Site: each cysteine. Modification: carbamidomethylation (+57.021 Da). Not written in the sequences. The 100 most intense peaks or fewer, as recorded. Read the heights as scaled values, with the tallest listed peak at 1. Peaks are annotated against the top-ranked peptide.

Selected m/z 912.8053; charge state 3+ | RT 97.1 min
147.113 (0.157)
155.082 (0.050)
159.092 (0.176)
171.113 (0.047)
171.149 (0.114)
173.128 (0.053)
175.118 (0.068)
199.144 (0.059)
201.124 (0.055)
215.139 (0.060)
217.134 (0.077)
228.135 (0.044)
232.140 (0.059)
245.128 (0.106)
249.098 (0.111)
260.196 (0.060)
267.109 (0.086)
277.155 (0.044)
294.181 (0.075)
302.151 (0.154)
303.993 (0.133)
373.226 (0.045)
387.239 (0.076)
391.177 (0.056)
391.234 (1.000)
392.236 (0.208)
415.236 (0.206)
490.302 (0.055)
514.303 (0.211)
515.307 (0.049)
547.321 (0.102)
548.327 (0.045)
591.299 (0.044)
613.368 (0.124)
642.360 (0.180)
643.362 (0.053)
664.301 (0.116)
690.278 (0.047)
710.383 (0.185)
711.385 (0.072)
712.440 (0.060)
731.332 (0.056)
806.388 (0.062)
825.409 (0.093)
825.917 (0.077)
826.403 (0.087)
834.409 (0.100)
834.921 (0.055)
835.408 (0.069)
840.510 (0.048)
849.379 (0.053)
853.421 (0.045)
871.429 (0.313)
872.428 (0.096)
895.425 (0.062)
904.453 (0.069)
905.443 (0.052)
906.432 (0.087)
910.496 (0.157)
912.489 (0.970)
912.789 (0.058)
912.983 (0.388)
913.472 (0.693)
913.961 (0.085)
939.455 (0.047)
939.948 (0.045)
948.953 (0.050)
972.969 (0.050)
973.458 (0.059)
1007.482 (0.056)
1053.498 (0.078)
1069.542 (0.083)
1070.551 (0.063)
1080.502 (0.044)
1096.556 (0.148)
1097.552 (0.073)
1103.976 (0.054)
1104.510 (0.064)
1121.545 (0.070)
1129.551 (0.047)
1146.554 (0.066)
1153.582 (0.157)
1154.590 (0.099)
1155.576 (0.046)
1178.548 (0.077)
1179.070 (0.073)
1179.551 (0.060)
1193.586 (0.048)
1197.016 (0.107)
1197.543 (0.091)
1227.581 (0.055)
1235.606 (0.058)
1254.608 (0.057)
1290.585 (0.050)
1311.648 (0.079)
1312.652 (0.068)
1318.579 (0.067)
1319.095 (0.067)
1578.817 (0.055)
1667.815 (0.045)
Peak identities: 147.11 = y1 +K; 294.18 = y2 +F; 391.23 = y3 +P; 490.30 = y4 +V; 547.32 = y5 +G; 710.38 = y6 +Y; 910.50 = y8 +SI; 1096.56 = y10 +GE; 1153.58 = y11 +G; 1254.61 = y12 +T; 1311.65 = y13 +G; 1667.82 = y17; 834.41 = y17^2+; 948.95 = y20^2+ +GGD; 199.14 = b2 +VV; 613.37 = b6; 712.44 = b7 +V; 840.51 = b8 +Q; 277.16 = y2-NH3; 825.41 = y17-H2O^2+; 1053.50 = y22-H2O^2+; 171.15 = a2; 302.15 = PGF internal; 415.24 = PGFI internal; 514.30 = PGFIV internal; 642.36 = PGFIVQ internal; 392.24 = y3 isotope; 515.31 = PGFIV internal isotope; 548.33 = y5 isotope; 643.36 = PGFIVQ internal isotope; 711.39 = y6 isotope; 825.92 = y17-H2O^2+ isotope; 1097.55 = y10 isotope; 1154.59 = y11 isotope; 1312.65 = y13 isotope
Best candidate: VVPGFIVQGGDPTGTGTGGESIYGVPFK
How sure: confident
Modified residues: none | Chemical formula: C125H190N30O39 | Precursor mass error: +4.9 ppm | Protein: Spliceosome-associated protein CWC27 homolog (CWC27, Q17QX9) | Precursor neutral mass: 2735.394 Da | Stretches of unproven order: P3-I6, G9-D11, P12-T15, G19-E20, S21-I22

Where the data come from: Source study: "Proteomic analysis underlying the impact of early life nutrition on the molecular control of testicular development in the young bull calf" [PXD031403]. Source organism: Bos taurus. Recorded for this sample: material: testes parenchyma. Digestion was done with trypsin. Which instrument and fragmentation? Q Exactive and HCD.